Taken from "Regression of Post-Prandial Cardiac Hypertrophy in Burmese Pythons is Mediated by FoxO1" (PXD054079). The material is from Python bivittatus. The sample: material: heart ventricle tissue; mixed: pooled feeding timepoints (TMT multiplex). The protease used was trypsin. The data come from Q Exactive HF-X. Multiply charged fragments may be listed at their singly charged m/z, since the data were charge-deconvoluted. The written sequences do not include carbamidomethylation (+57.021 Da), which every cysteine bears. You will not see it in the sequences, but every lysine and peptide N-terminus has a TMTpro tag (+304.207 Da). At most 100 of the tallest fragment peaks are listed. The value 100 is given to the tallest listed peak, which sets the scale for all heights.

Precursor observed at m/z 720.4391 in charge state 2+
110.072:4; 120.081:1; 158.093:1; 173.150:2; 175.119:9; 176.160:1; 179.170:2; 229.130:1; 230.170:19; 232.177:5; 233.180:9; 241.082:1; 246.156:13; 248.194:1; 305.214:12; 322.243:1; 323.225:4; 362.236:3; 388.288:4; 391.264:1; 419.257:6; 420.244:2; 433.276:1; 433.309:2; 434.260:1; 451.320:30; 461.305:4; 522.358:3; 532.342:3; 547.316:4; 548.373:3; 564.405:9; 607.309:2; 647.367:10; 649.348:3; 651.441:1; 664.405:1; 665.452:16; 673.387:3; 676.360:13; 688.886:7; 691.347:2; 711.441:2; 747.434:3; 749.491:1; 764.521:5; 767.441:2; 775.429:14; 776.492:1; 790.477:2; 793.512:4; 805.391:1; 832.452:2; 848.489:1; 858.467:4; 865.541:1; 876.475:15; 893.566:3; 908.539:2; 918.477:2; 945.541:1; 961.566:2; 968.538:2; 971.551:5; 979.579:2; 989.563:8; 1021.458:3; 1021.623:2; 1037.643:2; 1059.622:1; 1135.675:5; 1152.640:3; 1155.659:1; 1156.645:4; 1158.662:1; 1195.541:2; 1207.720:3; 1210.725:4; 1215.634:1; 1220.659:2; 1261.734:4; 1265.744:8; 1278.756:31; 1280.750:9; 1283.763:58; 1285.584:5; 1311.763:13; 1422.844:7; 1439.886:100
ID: GVADQTIK
Match confidence: 0.85
Other candidates: NQEVTIK (0.10)
Modifications: only the fixed ones; Elemental formula: C51[13C]14H112N12[15N]4O19; Theoretical neutral mass: 1438.8641 Da; Mass error: -0.3 ppm; Matched intensity: 44%; Protein: Ras GTPase-activating-like protein IQGAP2 isoform X2 (IQGAP2, A0A9F2R546); Position in protein: 178-185; Organism: Python bivittatus; Order not shown by the fragments: none
Fragment ions (top candidate): 1439.886 precursor, 451.320 y1, 665.452 y3, 876.475 b6, 775.429 b5, 305.214 tag ion, 647.367 b4, 564.405 y2, 989.563 b7, 971.551 b7-H2O, 461.305 b2, 858.467 b6-H2O, 793.512 y4, 747.434 a5, 362.236 b1, 532.342 b3, 908.539 y5, 711.441 precursor-H2O++, 433.309 a2, 979.579 y6, 961.566 y6-H2O, 848.489 a6, 776.492 y4-NH3